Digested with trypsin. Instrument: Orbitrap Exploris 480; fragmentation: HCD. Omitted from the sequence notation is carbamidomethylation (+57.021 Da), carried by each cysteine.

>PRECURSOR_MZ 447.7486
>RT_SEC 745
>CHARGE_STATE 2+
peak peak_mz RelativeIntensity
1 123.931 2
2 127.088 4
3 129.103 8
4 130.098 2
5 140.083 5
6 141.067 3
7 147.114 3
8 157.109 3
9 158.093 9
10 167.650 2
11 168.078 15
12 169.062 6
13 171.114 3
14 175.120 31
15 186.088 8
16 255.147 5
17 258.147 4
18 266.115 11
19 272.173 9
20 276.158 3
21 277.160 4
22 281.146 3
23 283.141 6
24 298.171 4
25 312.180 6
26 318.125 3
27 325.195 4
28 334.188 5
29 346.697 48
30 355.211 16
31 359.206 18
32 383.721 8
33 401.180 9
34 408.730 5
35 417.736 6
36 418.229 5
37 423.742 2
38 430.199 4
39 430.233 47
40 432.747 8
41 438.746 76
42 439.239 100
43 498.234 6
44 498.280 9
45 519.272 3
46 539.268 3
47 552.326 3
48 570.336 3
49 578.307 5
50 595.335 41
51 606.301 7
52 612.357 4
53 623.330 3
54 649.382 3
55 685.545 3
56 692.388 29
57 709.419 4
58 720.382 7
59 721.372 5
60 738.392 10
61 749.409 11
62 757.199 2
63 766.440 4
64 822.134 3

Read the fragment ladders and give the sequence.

Precursor: m/z 447.7486; charge: 2+; neutral mass: 893.483 Da.

y series read C-terminus first; origin at water plus a proton (19.018):
y1 175.120: +156.102 = R
y2 272.173: +97.053 = P
y3 359.206: +87.033 = S
y5 612.357: +253.151 = possibly P + R
y6 709.419: +97.062 = P
y7 766.440: +57.021 = G
Mass difference, last y ion to MH+: 128.05 = Q

b fragments, read from the N-terminus, starting with one proton (1.007):
b2 186.088: +185.081 = possibly A + N, or G + Q
b3 283.141: +97.053 = P
b(n) 623.330: +340.189 = a gap, not read here
b(n) 720.382: +97.052 = P
Between the last b ion and the whole peptide (MH+ - H2O): 156.10 = R

That gives QGP(253.151 Da)SPR; these steps do not settle the rest.

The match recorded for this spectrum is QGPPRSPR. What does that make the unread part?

PR accounts for the 253.151 gap (calc. 253.154).
The whole peptide comes to 893.483 Da, against 893.483 measured.

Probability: 0.99
Peak assignments: 157.11 y1-H2O; 158.09 a2; 168.08 b2-H2O; 169.06 b2-NH3; 175.12 y1; 186.09 b2; 255.15 a3; 266.12 b3-NH3; 272.17 y2; 283.14 b3; 298.17 y5-NH3 2+; 346.70 y6-NH3 2+; 355.21 y6 2+; 359.21 y3; 383.72 y7 2+; 438.75 parent-H2O 2+; 439.24 parent-NH3 2+; 498.28 y4-NH3; 519.27 b5-NH3; 595.34 y5-NH3; 606.30 b6-NH3; 612.36 y5; 623.33 b6; 692.39 y6-NH3; 709.42 y6; 720.38 b7; 749.41 y7-NH3; 766.44 y7